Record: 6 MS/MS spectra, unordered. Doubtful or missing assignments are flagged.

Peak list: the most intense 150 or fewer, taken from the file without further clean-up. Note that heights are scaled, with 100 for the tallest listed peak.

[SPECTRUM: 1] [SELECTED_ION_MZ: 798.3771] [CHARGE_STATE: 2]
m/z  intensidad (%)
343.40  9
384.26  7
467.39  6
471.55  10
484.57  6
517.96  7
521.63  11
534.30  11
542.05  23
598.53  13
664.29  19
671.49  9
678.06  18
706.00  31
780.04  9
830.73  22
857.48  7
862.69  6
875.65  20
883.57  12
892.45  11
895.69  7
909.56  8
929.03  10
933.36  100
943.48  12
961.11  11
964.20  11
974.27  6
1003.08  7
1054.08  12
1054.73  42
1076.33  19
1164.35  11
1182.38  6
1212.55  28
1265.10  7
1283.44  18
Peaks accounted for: no assignments
Rank 1: not identified

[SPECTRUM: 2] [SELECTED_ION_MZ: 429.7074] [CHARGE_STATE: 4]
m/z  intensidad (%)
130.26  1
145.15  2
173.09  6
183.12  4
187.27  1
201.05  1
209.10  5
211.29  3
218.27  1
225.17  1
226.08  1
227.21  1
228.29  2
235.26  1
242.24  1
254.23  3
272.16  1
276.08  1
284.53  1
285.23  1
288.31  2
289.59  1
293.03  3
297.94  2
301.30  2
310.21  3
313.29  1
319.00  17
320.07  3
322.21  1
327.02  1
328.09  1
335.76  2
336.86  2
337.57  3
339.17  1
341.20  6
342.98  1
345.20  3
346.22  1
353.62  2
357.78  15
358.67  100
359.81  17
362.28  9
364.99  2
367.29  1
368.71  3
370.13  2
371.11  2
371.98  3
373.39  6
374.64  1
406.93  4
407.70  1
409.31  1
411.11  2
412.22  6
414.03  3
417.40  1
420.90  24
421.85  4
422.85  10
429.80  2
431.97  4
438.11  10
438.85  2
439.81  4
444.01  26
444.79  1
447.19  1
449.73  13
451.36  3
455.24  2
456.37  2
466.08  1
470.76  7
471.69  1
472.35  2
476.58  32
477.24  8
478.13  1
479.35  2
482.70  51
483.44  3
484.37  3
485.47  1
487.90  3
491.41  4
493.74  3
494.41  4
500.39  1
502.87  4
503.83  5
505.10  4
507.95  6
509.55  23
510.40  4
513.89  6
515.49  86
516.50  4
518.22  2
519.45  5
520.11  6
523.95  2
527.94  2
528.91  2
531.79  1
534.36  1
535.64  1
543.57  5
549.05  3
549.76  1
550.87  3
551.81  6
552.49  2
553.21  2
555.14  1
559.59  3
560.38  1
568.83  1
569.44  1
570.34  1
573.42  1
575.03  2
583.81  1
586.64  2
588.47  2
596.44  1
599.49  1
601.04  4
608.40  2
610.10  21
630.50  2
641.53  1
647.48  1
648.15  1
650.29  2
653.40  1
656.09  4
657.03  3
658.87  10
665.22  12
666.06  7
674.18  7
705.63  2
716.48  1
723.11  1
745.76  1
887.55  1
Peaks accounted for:
m/z 438.11: b8++
m/z 665.22: b15-H3PO4++
Rank 1: HS[Phospho]TAQPTAPAVAGASAAK
Certainty: very low, 20%
Also possible: HST[Phospho]AQPTAPAVAGASAAK, very low, 10%
Positional isomers that this scan does not fully resolve.

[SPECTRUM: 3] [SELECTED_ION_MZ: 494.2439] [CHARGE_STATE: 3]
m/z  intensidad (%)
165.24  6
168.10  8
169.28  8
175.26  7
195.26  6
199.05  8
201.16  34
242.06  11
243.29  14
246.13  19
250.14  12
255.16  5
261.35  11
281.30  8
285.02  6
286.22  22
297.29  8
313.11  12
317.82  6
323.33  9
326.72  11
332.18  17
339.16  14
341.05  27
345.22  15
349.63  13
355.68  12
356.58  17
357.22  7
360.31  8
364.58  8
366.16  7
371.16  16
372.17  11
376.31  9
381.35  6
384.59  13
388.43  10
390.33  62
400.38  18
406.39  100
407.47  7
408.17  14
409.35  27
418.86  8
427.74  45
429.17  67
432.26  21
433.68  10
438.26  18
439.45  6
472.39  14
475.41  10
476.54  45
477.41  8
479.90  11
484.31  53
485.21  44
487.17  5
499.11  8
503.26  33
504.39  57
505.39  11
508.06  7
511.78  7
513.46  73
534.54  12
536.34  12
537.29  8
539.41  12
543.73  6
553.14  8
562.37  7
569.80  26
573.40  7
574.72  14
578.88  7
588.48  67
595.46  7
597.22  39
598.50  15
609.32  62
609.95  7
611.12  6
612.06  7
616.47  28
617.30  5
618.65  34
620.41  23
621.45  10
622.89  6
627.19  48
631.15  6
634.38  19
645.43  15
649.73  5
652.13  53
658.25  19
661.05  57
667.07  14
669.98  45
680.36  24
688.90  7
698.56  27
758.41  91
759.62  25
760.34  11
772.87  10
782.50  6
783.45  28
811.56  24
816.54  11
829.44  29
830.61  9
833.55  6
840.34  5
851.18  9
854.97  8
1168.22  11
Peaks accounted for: no assignments
Rank 1: unidentified

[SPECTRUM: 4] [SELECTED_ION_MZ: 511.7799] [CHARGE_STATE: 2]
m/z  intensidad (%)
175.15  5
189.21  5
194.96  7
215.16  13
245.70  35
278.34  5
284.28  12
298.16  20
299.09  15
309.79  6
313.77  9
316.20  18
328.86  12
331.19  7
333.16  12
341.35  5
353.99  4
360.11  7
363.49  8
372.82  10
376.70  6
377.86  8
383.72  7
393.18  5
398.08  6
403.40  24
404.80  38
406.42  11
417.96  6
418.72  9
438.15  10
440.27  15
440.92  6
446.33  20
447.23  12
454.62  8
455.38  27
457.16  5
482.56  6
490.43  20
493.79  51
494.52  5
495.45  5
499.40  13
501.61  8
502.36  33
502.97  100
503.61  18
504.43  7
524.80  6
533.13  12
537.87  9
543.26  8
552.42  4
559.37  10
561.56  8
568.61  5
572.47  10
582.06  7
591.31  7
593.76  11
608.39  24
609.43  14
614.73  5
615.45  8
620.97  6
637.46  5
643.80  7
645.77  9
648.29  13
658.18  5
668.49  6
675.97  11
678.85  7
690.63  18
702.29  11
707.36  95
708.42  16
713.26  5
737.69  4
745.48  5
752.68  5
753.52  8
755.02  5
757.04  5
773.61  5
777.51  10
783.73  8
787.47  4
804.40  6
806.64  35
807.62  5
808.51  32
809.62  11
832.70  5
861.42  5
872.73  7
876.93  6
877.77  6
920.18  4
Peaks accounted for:
m/z 333.16: y3 +SVK
m/z 608.39: y5 +QF
m/z 707.36: y6 +V
m/z 806.64: y7 +V
m/z 316.20: b3 +DTV
m/z 543.26: b5 +VQ
m/z 777.51: b7 +FS
m/z 591.31: y5-NH3
m/z 298.16: b3-H2O
m/z 189.21: a2
m/z 502.97: precursor-H2O++
m/z 708.42: y6 isotope
m/z 807.62: y7 isotope
Rank 1: DTVVQFSVK
Certainty: high, 90%
Also possible: none in contention
Molecular formula: C46H75N11O15 | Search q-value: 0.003

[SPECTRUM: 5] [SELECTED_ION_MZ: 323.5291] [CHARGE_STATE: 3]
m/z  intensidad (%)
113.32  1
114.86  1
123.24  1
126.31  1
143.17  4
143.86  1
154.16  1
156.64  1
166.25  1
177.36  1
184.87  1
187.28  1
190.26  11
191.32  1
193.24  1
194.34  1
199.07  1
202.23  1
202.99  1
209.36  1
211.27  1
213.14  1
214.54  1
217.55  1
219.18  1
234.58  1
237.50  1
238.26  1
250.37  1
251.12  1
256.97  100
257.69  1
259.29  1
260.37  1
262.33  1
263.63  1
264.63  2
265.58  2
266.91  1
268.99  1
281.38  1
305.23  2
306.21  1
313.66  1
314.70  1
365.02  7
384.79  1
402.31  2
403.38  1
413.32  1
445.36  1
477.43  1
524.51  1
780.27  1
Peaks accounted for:
m/z 256.97: b4++
m/z 305.23: b5++ +P
m/z 143.17: y3-H2O++
m/z 190.26: y6-NH3+++
Rank 1: NIRKPGGAR
Certainty: very low, 30%
Also possible: none in contention

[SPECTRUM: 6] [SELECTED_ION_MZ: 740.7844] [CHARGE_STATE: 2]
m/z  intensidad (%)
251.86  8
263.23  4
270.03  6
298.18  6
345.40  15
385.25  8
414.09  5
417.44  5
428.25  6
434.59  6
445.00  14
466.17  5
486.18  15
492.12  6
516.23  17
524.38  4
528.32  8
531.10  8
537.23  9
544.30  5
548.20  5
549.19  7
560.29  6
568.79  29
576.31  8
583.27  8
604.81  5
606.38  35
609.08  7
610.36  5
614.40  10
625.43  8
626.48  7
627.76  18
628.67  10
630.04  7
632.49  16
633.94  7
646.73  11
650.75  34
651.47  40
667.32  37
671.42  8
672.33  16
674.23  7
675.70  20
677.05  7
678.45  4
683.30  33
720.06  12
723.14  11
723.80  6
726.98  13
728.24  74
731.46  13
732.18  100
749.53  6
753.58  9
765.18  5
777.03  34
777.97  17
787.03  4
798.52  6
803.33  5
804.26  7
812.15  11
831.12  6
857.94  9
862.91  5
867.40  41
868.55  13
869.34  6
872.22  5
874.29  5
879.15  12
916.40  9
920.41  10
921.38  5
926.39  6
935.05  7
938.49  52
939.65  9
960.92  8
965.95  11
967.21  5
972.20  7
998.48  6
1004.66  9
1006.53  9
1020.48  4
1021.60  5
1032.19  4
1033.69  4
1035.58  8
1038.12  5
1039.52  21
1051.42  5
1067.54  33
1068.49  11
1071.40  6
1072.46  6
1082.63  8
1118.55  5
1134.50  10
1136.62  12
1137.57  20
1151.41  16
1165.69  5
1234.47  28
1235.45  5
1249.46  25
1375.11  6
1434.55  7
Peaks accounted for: no assignments
Rank 1: none found

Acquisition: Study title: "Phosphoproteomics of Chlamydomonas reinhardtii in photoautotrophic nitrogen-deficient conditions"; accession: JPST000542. Proteolytic enzyme: trypsin. Spectra from LTQ Orbitrap. Fragment tolerance: 0.5 m/z.